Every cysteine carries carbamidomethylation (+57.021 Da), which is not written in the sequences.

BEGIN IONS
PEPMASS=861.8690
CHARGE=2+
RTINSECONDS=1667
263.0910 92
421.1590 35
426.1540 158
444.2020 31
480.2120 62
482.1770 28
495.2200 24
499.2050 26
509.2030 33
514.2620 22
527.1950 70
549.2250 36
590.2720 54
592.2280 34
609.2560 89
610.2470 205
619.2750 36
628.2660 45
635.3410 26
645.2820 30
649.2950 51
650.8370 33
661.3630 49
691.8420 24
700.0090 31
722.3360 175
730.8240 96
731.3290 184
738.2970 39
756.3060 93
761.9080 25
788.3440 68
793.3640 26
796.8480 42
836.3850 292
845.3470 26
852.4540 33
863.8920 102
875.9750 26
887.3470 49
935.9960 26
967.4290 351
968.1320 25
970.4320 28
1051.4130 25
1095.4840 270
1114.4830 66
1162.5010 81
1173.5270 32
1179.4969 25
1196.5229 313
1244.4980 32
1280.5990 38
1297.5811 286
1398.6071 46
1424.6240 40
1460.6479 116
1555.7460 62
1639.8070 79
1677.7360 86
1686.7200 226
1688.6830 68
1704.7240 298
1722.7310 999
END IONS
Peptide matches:
1. MMYTTQMNIESDMK | secure
Mods: none
Chemical formula: C70H115N17O25S4
Error: +5.9 ppm
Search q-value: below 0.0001
Order taken from the database: S11-K14
Peak identities: b2 263.0910, b3 426.1540, y4 480.2120, a4 499.2050, b4 527.1950, y5-NH3 592.2280, y5 609.2560, b5-H2O 610.2470, y11++ 649.2950, y6 722.3360, y12++ 730.8240, b6-H2O 738.2970, b6 756.3060, y7 836.3850, b7 887.3470, y8 967.4290, y9 1095.4840, b9 1114.4830, y10-NH3 1179.4969, y10 1196.5229, y11 1297.5811, y12 1460.6479, prec 1722.7310

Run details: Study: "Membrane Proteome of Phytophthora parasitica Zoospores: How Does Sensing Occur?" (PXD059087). Sampled organism(s): Phytophthora nicotianae. The sample: material: zoospore flagella membrane fraction; time: zoospore stage; medium: V8 liquid medium, then 2% water agar for 7 days, zoospores released in water; extract: membrane-enriched (Mem-PER), SDS-PAGE gel band in-gel tryptic digest. Digest: trypsin. The instrument was timsTOF Pro.